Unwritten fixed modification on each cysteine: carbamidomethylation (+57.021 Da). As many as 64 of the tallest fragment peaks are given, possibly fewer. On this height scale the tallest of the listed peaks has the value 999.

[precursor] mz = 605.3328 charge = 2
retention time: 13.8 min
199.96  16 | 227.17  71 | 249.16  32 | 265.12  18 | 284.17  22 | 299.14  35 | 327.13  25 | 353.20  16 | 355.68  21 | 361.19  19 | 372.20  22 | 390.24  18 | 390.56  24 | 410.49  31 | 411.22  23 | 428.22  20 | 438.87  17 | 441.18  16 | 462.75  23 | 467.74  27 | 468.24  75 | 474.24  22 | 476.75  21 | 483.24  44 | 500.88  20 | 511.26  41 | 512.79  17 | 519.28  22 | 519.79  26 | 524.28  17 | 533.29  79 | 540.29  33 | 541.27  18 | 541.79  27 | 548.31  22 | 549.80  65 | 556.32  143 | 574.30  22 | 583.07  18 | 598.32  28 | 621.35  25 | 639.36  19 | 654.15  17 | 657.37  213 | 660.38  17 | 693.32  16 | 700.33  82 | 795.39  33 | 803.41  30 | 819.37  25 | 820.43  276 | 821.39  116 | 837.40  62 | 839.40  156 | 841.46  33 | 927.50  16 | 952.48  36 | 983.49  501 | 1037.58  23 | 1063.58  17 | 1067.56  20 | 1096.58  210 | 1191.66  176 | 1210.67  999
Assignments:
284.17 → y2 +HK
556.32 → y5 +GKS
657.37 → y6 +T
820.43 → y7 +Y
983.49 → y8 +Y
1096.58 → y9 +L
227.17 → b2 +IL
390.24 → b3 +Y
353.20 → y3-H2O
639.36 → y6-H2O
803.41 → y7-NH3
483.24 → y8-H2O²⁺
541.27 → internal LYYT
Best candidate: ILYYTGKSHK (0.99)
Elemental formula: C57H88N14O15 | Error: -3.6 ppm | Intensity explained: 36% | Bonds covered: 6 of 9 | Species: Caulobacter vibrioides | Precursor neutral mass: 1208.651 Da | Residues the ladder does not order: G6-S8, H9-K10

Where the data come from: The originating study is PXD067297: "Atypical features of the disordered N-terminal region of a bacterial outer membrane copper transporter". Species sampled: Caulobacter vibrioides NA1000. Cleaved with trypsin. Measurements were performed with timsTOF Pro as the instrument.